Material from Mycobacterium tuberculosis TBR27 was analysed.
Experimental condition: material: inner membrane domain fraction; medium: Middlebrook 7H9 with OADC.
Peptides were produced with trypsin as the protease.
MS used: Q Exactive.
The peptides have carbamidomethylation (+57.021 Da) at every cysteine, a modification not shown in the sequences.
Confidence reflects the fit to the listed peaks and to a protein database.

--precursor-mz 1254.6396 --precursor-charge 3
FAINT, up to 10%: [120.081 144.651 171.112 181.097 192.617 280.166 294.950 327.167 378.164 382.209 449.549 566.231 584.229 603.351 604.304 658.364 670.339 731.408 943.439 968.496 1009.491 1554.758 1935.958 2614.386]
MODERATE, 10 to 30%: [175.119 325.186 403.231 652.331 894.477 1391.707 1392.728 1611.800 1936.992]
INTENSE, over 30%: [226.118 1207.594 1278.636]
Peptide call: FFGTYDVLLTPTVAEATPQVGYLAPTDYQTVLDR
Certainty: fairly confident, 90%
Elemental formula: C174H261N39O54
Calculated mass: 3760.8876 Da
Protein: Putative amidase AmiC (amiC, P9WQ95)
Fragment annotation: 1207.594 (y10) | 1278.636 (y11) | 226.118 (int. PQ) | 894.477 (y7) | 403.231 (y3) | 1392.728 (y12+i) | 325.186 (int. PQV) | 1936.992 (y17+i) | 1611.800 (y14) | 1391.707 (y12) | 175.119 (y1) | 1935.958 (y17) | 1009.491 (y8) | 968.496 (y17^2) | 604.304 (y10^2) | 382.209 (int. PQVG) | 1554.758 (y13) | 943.439 (b8) | 603.351 (y5) | 378.164 (int. YDV) | 658.364 (int. PQVGYL) | 731.408 (y6) | 327.167 (int. TPQ) | 171.112 (int. VA) | 120.081 (F immonium)